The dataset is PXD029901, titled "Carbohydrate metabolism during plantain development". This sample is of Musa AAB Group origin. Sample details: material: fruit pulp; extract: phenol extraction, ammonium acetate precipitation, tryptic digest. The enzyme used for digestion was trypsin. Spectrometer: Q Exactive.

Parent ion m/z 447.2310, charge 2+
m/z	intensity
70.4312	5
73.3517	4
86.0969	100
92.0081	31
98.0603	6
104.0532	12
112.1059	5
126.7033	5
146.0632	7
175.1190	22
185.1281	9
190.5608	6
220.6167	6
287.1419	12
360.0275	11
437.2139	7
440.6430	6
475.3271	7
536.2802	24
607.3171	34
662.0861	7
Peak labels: y1 +R = 175.1190, y3 +FD = 437.2139, y4 +V = 536.2802, y5 +A = 607.3171, b2 +(ac)-ML = 287.1419, a1 = 146.0632, int LA = 185.1281, immonium L/I = 86.0969, immonium M = 104.0532
Possible sequences:
- (ac)-MLAVFDR	99%
Formula: C40H64N10O11S | Calculated mass: 892.4477 Da | Precursor mass error: -0.3 ppm | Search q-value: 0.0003 | Observed mass: 892.447 Da